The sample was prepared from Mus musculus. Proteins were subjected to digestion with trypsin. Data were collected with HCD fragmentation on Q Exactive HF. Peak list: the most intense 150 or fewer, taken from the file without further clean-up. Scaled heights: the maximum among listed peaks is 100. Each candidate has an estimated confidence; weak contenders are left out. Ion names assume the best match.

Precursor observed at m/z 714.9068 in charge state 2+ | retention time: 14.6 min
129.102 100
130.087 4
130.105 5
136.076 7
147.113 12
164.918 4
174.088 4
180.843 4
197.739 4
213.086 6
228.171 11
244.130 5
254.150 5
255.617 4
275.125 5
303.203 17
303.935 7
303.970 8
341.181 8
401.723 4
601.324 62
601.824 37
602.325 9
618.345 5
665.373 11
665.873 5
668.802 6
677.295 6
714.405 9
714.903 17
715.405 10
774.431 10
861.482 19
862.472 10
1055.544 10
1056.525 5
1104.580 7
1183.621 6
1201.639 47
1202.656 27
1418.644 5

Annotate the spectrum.
m/z 129.102: y1-H2O
m/z 130.087: y1-NH3
m/z 130.105: y1-H2O M+1
m/z 147.113: y1
m/z 213.086: internal-PD
m/z 228.171: b2
m/z 244.130: internal-DK
m/z 303.203: y3
m/z 341.181: internal-KPD
m/z 601.324: y12^2+
m/z 601.824: y12^2+ M+1
m/z 602.325: y12^2+ M+2
m/z 618.345: y6
m/z 665.373: y13^2+
m/z 665.873: y13^2+ M+1
m/z 714.903: precursor^2+
m/z 715.405: precursor^2+ M+1
m/z 774.431: y8
m/z 1104.580: y11
m/z 1183.621: b12
m/z 1201.639: y12

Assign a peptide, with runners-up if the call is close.
#1 VKPDKSGVVTDGVK (confident)

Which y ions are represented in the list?
y1, y3, y6, y8, y11, y12 and y13.

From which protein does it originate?
Electron transfer flavoprotein subunit beta (Etfb, Q9DCW4), residues 22 to 35 (shared; other genes: 1).

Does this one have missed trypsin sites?
Yes: after K5 (1 in all).